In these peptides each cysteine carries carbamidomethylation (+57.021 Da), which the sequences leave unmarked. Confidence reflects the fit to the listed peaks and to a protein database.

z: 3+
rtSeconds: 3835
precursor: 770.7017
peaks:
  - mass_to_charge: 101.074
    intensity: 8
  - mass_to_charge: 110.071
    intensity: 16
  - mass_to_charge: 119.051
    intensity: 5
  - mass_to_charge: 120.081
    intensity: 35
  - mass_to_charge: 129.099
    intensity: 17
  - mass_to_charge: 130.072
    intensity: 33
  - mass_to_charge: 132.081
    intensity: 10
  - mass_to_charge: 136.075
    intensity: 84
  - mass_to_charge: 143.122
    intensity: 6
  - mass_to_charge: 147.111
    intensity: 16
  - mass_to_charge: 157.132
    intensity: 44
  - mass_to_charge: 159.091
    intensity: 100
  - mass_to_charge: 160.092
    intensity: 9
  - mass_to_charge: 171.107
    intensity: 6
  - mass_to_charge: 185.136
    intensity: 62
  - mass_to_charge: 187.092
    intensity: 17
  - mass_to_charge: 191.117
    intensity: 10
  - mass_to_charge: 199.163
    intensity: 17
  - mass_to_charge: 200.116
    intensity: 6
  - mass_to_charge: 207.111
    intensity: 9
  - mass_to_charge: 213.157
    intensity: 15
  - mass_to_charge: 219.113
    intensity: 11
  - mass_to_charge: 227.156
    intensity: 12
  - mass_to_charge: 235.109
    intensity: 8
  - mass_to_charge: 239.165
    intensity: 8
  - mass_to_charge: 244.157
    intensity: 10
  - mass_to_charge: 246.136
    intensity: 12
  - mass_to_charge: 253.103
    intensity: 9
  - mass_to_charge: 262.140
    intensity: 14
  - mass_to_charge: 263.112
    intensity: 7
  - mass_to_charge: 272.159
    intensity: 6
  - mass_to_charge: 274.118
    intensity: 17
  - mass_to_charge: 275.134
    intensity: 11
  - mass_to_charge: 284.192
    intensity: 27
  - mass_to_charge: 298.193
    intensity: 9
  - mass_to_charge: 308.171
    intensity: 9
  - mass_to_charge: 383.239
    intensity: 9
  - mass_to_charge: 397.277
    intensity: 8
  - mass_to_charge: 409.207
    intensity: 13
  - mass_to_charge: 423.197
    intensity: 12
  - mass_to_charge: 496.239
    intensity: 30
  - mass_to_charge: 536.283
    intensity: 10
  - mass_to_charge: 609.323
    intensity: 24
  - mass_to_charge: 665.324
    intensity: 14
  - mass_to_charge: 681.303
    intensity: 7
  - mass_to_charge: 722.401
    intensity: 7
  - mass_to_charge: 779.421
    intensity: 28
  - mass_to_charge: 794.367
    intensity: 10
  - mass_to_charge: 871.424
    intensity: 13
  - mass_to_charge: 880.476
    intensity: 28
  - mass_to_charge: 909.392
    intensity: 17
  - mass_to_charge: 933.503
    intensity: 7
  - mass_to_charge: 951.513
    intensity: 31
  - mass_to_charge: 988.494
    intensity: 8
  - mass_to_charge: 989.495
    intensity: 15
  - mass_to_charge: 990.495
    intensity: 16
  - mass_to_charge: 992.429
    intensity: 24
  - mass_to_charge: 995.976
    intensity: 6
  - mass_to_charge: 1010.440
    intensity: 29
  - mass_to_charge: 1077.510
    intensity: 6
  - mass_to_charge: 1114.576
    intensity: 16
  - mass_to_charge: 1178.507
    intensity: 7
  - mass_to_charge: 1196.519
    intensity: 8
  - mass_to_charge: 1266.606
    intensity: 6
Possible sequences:
  AVHDLEEDTWYATGILSFDK (0.99)
Modified residues: none | Theoretical neutral mass: 2309.0852 Da | Error: -0.8 ppm | Intensity explained: 56% | Cleavages seen: 17 of 19 | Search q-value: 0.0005 | Protein match: Haptoglobin (HP, P00738) | Position in protein: 360-379 | Organism: Homo sapiens | Precursor neutral mass: 2309.083 Da
Identified fragments:
y1 147.111
y2 262.140
y3 409.207
y4 496.239
y5 609.323
y6 722.401
y7 779.421
y8 880.476
y9 951.513
y10 1114.576
b3 308.171
b4 423.197
b5 536.283
b6 665.324
b7 794.367
b8 909.392
b9 1010.440
b10 1196.519
y9-H2O 933.503
b9-H2O 992.429
b10-H2O 1178.507
int YA-CO 207.111
int YA 235.109
int TGI 272.159
imm(H) 110.071
imm(F) 120.081
imm(Y) 136.075
imm(W) 159.091
imm(W) iso1 160.092

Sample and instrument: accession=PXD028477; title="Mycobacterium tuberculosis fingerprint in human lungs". Species in the dataset: Homo sapiens and Mycobacterium tuberculosis H37Rv. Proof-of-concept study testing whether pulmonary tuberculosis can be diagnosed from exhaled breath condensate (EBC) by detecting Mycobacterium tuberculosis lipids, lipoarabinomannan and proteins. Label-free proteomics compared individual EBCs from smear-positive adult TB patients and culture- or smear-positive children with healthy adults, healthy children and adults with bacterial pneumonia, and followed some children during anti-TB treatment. Sample conditions: material: exhaled breath condensate; extract: total protein, trypsin digest. Protease used: trypsin. The spectra were recorded on Q Exactive HF-X.